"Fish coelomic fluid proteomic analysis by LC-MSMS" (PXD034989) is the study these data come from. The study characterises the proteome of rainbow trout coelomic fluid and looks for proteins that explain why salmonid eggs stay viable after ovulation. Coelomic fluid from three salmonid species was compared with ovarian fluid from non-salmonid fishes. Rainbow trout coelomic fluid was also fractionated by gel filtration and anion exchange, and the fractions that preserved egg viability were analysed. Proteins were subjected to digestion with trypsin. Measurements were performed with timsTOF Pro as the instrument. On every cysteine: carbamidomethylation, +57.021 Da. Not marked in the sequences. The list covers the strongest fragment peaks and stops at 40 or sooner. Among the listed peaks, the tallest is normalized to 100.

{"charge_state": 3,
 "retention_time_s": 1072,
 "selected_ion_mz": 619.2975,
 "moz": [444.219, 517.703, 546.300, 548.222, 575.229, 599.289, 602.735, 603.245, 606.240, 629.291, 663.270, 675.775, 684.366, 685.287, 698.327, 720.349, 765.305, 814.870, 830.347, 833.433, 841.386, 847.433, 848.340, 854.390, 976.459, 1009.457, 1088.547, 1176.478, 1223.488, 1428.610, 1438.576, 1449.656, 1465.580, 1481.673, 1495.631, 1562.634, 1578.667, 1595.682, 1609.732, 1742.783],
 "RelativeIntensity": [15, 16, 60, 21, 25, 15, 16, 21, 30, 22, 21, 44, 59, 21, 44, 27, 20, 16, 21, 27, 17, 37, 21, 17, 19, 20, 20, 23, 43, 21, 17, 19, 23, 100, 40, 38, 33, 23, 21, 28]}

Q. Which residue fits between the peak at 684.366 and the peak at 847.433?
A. It works out to 163.067, which fits tyrosine (Y) (residue mass 163.063).

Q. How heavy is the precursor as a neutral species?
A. Result 1854.871 Da; calc: (m/z − 1.00728) × 3.

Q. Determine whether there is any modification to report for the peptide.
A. No reportable modification.

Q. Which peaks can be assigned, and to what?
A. 684.366 = y6 | 847.433 = y7 +Y | 976.459 = y8 +E | 629.291 = y11^2 +GSH | 1481.673 = y13 +SH | 814.870 = y14^2 +F | 1742.783 = y15 +N | 599.289 = b5 | 1009.457 = b9 | 1495.631 = b13 | 444.219 = b4-H2O | 1578.667 = b14-H2O

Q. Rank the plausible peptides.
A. LNFSHGSHEYHGETIK
Conf.: 99%

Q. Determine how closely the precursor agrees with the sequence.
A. A theoretical m/z of 619.2956 puts the error at +3.1 ppm.

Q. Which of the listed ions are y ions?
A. y6, y7, y8, y11, y13, y14 and y15.

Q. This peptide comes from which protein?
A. Pyruvate kinase (A0A8C2FUN7, Cyprinus carpio), residues 166 to 181 (not unique: other genes encoding it, 56).